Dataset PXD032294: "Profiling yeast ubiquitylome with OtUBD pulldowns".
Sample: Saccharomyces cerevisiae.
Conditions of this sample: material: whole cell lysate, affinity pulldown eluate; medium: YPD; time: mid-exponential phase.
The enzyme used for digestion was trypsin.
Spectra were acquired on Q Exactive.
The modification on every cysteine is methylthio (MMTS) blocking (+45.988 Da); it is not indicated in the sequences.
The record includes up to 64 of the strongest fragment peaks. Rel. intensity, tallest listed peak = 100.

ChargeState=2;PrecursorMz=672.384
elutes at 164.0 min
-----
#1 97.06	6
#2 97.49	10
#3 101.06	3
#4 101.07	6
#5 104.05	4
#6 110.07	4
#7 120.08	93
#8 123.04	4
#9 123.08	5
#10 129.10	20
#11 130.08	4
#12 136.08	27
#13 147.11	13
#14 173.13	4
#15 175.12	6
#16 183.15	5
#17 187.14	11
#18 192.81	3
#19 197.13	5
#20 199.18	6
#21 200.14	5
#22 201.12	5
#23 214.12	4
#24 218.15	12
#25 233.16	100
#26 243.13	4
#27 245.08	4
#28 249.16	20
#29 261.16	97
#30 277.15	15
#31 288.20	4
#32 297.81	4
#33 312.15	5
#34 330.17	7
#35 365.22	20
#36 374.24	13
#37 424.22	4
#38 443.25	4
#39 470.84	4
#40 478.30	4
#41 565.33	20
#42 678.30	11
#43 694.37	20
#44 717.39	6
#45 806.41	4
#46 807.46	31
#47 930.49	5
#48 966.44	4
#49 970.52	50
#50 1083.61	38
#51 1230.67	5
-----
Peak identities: y1 at 147.11, y2 at 218.15, y3 at 365.22, y4 at 478.30, y5 at 565.33, y6 at 694.37, y7 at 807.46, y8 at 970.52, y9 at 1083.61, y10 at 1230.67, b2 at 261.16, b3 at 374.24, y1-H2O at 129.10, y1-NH3 at 130.08, y2-H2O at 200.14, y2-NH3 at 201.12, a2 at 233.16, internal LE at 243.13, internal LY-CO at 249.16, internal LY at 277.15, internal LES-H2O at 312.15, internal LES at 330.17, F immonium at 120.08, Y immonium at 136.08
Leading candidate: IFLYLESLFAK
Estimated probability: 99%
Formula: C68H102N12O16
Theoretical neutral mass: 1342.7537 Da
Cleavages seen: 10 of 10
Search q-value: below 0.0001
Protein match: Cohesin subunit SCC3 (IRR1, P40541)
Residues: 978-988
Taxon: Saccharomyces cerevisiae
Neutral mass: 1342.753 Da